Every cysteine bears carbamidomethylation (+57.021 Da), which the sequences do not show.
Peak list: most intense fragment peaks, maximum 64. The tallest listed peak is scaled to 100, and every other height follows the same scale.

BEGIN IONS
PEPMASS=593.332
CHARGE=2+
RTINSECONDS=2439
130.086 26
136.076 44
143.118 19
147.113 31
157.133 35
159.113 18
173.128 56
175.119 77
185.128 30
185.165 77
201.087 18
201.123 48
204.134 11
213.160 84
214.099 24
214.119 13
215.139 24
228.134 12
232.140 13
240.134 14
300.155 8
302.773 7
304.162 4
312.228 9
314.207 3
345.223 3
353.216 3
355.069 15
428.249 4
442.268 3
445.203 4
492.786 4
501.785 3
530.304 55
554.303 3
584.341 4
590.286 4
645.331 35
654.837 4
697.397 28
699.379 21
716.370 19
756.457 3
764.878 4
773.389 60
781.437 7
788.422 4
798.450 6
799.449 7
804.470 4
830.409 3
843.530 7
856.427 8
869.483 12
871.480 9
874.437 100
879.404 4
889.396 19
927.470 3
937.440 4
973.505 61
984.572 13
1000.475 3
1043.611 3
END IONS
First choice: VLVTGAN[+0.9840]GQLGR
Conf.: secure
Modifications: deamidation on N7 | Formula: C50H88N16O17 | Theoretical neutral mass: 1184.6513 Da | Intensity explained: 56% | Observed mass: 1184.649 Da
What each peak is: 175.119 y_1, 232.140 y_2, 345.223 y_3, 530.304 y_5, 645.331 y_6, 716.370 y_7, 773.389 y_8, 874.437 y_9, 973.505 y_10, 213.160 b_2, 312.228 b_3, 856.427 y_9-H2O, 185.165 a_2, 173.128 VT-CO internal, 201.123 VT internal, 314.207 LVT internal

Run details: Recorded for this sample: organism: Homo sapiens (ancient); material: dental calculus; extract: demineralized, SP3 protein extraction. Proteins were digested with trypsin. Data were collected on Q Exactive.